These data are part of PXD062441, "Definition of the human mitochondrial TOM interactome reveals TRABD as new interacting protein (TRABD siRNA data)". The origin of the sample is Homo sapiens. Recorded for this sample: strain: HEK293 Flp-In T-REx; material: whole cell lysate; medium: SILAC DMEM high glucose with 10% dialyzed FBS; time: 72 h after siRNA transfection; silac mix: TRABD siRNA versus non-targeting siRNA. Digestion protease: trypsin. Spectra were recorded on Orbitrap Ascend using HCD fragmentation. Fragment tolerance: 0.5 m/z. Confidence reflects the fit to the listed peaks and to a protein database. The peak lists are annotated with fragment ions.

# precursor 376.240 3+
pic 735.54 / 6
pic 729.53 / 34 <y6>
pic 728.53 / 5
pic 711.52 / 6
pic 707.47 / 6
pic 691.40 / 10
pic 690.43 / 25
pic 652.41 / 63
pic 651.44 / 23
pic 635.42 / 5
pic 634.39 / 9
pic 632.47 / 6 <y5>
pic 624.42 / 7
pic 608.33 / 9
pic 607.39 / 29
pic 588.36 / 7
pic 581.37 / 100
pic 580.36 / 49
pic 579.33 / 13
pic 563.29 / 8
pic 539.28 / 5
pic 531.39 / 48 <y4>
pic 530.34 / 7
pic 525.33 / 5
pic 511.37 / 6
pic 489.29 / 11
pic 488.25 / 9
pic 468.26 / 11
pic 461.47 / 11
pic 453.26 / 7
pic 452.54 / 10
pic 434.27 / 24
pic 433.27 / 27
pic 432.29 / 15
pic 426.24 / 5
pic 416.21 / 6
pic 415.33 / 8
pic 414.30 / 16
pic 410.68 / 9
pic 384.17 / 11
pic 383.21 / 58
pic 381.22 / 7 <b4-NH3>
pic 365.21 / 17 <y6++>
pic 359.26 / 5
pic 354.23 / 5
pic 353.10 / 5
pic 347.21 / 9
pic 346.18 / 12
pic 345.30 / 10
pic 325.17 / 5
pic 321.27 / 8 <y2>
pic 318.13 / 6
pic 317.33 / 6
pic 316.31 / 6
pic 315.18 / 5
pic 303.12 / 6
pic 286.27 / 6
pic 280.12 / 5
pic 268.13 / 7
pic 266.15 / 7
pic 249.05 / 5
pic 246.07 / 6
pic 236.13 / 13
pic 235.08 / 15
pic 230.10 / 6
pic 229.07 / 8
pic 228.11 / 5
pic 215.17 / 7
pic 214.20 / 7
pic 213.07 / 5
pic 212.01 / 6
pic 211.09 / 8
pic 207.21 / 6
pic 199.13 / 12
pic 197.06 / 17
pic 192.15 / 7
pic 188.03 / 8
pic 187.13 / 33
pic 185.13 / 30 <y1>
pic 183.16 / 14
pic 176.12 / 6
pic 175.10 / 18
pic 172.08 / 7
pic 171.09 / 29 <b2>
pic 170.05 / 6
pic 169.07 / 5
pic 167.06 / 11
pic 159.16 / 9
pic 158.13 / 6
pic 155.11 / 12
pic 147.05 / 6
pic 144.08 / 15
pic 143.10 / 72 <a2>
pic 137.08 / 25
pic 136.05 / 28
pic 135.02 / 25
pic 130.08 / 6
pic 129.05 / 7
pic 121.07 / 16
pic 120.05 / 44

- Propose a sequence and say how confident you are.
  AVLNPTPIK(+8)R(+10)
Probability: 0.99

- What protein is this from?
  Rho-related GTP-binding protein RhoG (RHOG, P84095), residues 175 to 184.

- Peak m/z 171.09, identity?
  m/z 171.09 is assigned as b2, that is, the first 2 residues (AV), charge 1+.

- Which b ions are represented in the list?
  b2.

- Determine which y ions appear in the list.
  y1, y2, y4, y5 and y6.